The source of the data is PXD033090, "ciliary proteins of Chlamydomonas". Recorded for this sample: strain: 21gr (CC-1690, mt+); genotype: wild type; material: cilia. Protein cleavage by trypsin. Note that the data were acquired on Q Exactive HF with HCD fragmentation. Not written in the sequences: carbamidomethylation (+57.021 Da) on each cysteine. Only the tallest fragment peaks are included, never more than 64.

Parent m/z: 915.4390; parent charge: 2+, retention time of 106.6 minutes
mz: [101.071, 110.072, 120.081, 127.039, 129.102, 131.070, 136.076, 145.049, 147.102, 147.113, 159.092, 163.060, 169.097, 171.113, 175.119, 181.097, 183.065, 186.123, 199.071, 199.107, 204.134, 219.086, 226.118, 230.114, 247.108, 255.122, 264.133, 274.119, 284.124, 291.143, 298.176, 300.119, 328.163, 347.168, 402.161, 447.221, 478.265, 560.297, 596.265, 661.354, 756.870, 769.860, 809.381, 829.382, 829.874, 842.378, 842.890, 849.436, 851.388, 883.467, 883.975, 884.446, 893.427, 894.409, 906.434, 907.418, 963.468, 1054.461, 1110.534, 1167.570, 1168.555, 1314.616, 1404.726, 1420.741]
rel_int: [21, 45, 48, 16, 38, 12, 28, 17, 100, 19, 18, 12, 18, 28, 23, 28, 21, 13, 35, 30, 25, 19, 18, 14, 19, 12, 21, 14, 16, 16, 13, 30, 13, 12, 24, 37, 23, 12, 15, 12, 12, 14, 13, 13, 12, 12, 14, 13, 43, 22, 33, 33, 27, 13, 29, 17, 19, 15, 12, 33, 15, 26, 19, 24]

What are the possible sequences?
DTTPTFGFNSTTLNEGK
Estimated confidence: strong, 90%

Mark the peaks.
147.113 is y1, 204.134 is y2, 447.221 is y4, 560.297 is y5, 661.354 is y6, 849.436 is y8, 963.468 is y9, 1110.534 is y10, 1167.570 is y11, 1314.616 is y12, 756.870 is y14++, 129.102 is y1-H2O, 186.123 is y2-H2O, 199.071 is b2-H2O, 300.119 is b3-H2O, 906.434 is prec-H2O++, 120.081 is immonium F

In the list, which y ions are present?
y1, y2, y4, y5, y6, y8, y9, y10, y11, y12 and y14.